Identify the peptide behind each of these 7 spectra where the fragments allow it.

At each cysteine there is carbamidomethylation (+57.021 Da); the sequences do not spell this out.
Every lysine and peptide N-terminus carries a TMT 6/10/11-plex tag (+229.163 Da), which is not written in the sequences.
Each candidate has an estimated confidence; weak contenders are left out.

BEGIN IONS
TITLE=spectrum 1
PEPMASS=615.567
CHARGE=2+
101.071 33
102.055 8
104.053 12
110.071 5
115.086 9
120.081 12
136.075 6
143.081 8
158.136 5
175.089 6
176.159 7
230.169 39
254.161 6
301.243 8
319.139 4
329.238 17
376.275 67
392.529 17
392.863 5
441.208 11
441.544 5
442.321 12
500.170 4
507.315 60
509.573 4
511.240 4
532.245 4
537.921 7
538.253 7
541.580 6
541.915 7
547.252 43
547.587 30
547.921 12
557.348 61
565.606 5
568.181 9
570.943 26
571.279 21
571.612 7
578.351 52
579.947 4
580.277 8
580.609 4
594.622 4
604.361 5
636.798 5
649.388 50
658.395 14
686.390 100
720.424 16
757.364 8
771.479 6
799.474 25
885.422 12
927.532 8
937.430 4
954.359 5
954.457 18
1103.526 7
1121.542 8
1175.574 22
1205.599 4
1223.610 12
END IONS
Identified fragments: no assignments
Top hit: unknown

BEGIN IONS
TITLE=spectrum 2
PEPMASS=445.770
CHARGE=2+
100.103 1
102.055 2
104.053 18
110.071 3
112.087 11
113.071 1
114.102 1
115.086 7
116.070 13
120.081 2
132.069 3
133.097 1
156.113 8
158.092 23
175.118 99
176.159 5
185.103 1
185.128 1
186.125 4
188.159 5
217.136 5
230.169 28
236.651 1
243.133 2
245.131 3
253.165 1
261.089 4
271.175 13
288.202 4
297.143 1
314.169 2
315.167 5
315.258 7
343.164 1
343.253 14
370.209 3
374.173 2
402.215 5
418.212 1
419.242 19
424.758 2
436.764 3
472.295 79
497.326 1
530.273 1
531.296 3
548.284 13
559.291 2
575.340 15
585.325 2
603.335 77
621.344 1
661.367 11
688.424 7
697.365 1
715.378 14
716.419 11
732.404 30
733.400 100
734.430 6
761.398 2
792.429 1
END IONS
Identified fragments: no assignments
Top hit: no confident match

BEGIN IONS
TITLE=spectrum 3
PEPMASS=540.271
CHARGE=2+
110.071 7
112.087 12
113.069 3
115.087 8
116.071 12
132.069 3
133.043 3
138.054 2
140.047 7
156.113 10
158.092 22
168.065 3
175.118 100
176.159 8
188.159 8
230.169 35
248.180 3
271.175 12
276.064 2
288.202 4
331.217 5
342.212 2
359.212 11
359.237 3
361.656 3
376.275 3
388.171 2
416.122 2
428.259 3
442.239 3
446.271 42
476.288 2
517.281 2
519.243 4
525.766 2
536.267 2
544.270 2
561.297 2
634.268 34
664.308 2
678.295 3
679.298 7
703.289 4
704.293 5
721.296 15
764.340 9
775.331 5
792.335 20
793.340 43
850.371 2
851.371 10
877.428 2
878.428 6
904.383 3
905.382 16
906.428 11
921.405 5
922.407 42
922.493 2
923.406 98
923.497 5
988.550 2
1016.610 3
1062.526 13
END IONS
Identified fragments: 175.118 y1 +R, 288.202 y2 +L, 359.237 y3 +A, 446.271 y4 +S, 561.297 y5 +D, 359.212 b1 +E, 519.243 b2 +C, 634.268 b3 +D, 721.296 b4 +S, 792.335 b5 +A, 158.092 y1-NH3, 271.175 y2-NH3, 342.212 y3-NH3, 428.259 y4-H2O, 544.270 y5-NH3, 703.289 b4-H2O, 331.217 a1, 764.340 a5, 276.064 int CD, 112.087 immonium R-NH3, 133.043 immonium C(cam), 230.169 intact tag
Top hit: ECDSALR (95%)

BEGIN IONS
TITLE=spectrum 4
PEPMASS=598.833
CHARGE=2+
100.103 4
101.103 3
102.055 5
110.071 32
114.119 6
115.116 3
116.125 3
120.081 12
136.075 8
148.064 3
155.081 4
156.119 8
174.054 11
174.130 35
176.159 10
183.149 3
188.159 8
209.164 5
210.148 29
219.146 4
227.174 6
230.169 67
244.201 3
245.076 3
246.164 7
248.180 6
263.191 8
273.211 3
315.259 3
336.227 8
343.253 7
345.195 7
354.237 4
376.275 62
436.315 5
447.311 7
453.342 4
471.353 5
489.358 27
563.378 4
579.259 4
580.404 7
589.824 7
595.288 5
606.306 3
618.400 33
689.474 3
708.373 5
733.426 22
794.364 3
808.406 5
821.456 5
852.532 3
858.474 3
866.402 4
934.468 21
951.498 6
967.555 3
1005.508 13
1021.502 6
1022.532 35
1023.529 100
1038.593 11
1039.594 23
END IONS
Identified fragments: no assignments
Top hit: unidentified

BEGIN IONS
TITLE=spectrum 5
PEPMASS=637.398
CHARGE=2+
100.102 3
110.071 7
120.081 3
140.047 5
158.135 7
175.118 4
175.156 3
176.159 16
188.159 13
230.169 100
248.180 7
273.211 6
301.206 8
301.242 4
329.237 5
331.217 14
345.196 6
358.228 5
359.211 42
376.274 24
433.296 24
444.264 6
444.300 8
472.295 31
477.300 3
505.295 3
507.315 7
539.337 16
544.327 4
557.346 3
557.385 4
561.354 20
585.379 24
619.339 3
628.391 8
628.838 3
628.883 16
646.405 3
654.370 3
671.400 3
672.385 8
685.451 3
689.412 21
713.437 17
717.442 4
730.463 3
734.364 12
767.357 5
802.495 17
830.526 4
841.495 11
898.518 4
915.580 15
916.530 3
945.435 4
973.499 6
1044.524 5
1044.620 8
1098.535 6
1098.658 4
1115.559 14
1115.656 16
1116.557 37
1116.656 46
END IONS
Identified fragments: 376.274 y1 +K, 433.296 y2 +G, 561.354 y3 +Q, 689.412 y4 +Q, 802.495 y5 +L, 915.580 y6 +L, 359.211 b1 +E, 472.295 b2 +L, 585.379 b3 +L, 713.437 b4 +Q, 841.495 b5 +Q, 898.518 b6 +G, 544.327 y3-NH3, 671.400 y4-H2O, 672.385 y4-NH3, 331.217 a1, 444.300 a2, 557.385 a3, 628.391 precursor-H2O++, 628.883 precursor-NH3++, 230.169 intact tag
Top hit: ELLQQGK (90%)

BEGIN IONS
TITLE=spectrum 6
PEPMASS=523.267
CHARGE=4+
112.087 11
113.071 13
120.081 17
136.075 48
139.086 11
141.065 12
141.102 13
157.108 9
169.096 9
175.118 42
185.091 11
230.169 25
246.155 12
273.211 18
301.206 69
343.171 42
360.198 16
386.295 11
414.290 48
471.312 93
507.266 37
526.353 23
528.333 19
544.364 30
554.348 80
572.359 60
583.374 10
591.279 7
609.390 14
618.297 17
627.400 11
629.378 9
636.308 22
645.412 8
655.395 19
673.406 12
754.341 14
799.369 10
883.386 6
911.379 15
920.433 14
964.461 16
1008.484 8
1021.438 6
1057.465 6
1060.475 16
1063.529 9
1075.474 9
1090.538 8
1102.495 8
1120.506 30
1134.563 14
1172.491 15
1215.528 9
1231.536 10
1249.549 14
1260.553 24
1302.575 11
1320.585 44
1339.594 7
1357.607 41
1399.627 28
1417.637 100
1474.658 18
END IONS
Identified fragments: no assignments
Top hit: no peptide assigned

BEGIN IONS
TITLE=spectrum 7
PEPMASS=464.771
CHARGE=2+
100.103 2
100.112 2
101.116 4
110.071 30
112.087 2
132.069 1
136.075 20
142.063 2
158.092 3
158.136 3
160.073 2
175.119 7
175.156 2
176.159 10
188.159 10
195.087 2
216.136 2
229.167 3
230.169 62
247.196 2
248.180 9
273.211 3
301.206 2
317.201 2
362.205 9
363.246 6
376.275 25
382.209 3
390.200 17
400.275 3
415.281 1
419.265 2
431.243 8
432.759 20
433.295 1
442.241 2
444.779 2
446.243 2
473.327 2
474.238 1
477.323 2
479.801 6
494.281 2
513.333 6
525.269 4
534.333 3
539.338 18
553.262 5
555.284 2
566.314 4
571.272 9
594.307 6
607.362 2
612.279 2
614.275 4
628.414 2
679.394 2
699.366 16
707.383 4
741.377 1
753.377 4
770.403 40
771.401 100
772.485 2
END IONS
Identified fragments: no assignments
Top hit: no confident match

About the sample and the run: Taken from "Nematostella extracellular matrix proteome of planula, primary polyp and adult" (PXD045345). This sample is of Nematostella vectensis origin. The protease here was trypsin. These spectra were measured on Q Exactive.